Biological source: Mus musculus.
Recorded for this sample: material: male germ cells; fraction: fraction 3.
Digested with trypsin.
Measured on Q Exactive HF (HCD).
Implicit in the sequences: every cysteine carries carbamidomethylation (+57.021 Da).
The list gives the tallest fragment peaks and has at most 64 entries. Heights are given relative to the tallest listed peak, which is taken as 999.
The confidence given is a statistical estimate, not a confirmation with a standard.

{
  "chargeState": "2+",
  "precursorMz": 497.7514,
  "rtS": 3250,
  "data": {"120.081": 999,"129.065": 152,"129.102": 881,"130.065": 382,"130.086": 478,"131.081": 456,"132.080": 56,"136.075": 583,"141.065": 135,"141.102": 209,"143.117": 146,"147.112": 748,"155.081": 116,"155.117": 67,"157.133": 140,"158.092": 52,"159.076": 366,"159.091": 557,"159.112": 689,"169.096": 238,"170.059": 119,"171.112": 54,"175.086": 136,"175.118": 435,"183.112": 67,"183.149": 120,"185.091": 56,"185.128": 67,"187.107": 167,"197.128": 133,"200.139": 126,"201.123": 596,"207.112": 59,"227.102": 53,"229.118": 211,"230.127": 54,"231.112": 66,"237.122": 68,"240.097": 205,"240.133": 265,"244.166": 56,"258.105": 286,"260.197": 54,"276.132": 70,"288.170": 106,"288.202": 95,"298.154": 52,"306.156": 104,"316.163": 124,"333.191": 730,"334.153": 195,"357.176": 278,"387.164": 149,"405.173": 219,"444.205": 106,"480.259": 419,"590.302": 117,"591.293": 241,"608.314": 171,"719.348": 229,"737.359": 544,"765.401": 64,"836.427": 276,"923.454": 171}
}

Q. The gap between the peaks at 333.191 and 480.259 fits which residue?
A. The gap equals 147.068 and corresponds to phenylalanine (F), which has a residue mass of 147.068.

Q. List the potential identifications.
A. ASVEQFWK, 99%

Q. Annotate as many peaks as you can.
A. 147.112 -> y1; 333.191 -> y2; 480.259 -> y3; 608.314 -> y4; 737.359 -> y5; 836.427 -> y6; 923.454 -> y7; 159.076 -> b2; 129.102 -> y1-H2O; 130.086 -> y1-NH3; 316.163 -> y2-NH3; 590.302 -> y4-H2O; 591.293 -> y4-NH3; 719.348 -> y5-H2O; 141.065 -> b2-H2O; 240.133 -> b3-H2O; 131.081 -> a2; 159.112 -> int(SV-CO); 169.096 -> int(SV-H2O); 187.107 -> int(SV); 201.123 -> int(VE-CO); 229.118 -> int(VE); 240.097 -> int(EQ-H2O); 258.105 -> int(EQ); 276.132 -> int(QF); 306.156 -> int(FW-CO); 334.153 -> int(FW); 357.176 -> int(VEQ); 387.164 -> int(EQF-H2O); 405.173 -> int(EQF); 444.205 -> int(SVEQ); 120.081 -> immonium F; 159.091 -> immonium W

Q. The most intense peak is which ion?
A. The ion immonium F accounts for m/z 120.081: the immonium ion of phenylalanine.

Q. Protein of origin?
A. Eukaryotic translation initiation factor 4E type 2 (Eif4e2, Q8BMB3), residues 89 to 96.

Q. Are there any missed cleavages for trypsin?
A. No missed cleavages.